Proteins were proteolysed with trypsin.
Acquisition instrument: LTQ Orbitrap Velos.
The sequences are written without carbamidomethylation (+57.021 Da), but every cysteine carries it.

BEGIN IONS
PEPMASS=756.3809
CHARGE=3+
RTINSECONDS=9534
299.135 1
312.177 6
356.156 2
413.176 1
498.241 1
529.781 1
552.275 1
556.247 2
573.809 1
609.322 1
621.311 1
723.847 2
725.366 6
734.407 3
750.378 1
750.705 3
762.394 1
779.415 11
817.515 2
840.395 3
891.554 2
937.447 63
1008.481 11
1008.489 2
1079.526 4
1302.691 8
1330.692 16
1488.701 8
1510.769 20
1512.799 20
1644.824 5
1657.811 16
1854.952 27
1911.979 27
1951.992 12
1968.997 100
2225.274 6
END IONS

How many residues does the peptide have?
The peptide has 22 residues.

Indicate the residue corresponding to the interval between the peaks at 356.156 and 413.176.
Difference 57.020, in line with glycine (G) (residue mass 57.021).

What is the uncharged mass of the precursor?
Evaluating 3 × (m/z − 1.00728) gives 2266.121 Da.

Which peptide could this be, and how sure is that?
(ac)-AGQGGPLRPPNTAAPDNLADHR
Certainty: 99%

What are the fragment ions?
299.14: b3; 312.18: y2; 356.16: b4; 413.18: b5; 498.24: y4; 552.28: internal PPNTAA; 725.37: y6; 750.38: precursor-H2O+++; 750.71: precursor-NH3+++; 762.39: b8-NH3; 779.42: b8; 840.40: y7; 937.45: y8; 1008.49: y9; 1079.53: y10; 1302.69: a14; 1330.69: b14; 1644.82: y15; 1854.95: y17; 1911.98: y18; 1969.00: y19

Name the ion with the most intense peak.
The ion observed at m/z 1968.997 is y19. It represents the last 19 residues (GGPLRPPNTAAPDNLADHR), charge 1+.

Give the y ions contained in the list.
y2, y4, y6, y7, y8, y9, y10, y15, y17, y18 and y19.